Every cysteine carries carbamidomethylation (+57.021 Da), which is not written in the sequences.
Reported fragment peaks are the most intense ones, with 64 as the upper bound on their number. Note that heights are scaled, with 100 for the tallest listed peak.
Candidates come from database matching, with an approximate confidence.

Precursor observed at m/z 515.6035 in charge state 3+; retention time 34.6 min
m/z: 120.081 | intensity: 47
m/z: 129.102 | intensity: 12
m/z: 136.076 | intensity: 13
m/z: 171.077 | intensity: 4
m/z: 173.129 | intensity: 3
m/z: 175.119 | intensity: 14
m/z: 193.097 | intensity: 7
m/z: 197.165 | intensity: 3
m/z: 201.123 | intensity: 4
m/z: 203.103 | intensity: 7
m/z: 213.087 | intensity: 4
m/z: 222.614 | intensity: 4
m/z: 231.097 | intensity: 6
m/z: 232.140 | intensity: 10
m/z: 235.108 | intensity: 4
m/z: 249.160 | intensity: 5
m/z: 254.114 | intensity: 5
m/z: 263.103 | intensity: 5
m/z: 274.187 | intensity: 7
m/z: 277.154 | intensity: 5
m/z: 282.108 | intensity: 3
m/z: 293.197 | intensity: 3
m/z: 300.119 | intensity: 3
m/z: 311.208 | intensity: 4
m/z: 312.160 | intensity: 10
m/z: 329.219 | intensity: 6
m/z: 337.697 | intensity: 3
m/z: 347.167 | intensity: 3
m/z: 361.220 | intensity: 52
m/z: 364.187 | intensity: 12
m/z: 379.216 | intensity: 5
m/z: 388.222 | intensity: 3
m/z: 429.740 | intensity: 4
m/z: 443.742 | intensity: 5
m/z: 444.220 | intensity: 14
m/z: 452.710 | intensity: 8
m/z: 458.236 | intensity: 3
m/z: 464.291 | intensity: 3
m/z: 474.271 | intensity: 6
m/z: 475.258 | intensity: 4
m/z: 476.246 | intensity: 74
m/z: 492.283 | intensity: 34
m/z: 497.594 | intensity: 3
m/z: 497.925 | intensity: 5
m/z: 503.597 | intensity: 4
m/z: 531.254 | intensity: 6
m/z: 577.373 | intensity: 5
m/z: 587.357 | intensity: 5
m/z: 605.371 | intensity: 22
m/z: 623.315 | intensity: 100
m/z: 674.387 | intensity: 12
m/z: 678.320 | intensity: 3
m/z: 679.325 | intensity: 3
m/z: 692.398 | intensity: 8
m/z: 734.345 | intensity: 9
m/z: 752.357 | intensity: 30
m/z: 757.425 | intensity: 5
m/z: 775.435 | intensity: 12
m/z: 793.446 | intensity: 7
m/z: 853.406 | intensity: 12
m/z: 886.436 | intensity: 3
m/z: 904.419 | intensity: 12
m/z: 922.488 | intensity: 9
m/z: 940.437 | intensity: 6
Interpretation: KSIYLSTEFDSVR
Probability: 99%
PTMs: none
Formula: C69H109N17O23
Bond coverage: 10 of 12
Precursor neutral mass: 1543.789 Da
Fragment annotation: 120.081 (immonium F); 136.076 (immonium Y); 173.129 (internal SI-CO); 175.119 (y1); 201.123 (internal SI); 203.103 (internal TE-CO); 213.087 (internal TE-H2O); 231.097 (internal TE); 235.108 (internal FD-CO); 249.160 (internal IY-CO); 263.103 (internal FD); 274.187 (y2); 277.154 (internal IY); 311.208 (b3-H2O); 312.160 (y5++); 329.219 (b3); 337.697 (b6-H2O++); 361.220 (y3); 364.187 (internal SIY); 388.222 (b7-H2O++); 458.236 (y4-H2O); 474.271 (b4-H2O); 475.258 (b4-NH3); 476.246 (y4); 492.283 (b4); 577.373 (a5); 587.357 (b5-H2O); 605.371 (b5); 623.315 (y5); 674.387 (b6-H2O); 692.398 (b6); 734.345 (y6-H2O); 752.357 (y6); 775.435 (b7-H2O); 793.446 (b7); 853.406 (y7); 922.488 (b8); 940.437 (y8)
Looks chimeric with: GYIKELCFSPDGR, 3+, precursor 514.59. Ions: 232.140 (y2); 347.167 (y3); 444.220 (y4); 531.254 (y5); 678.320 (y6)

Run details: Conditions of this sample: run type: standard. The fragments were produced by HCD. Origin: chemical peptide synthesis.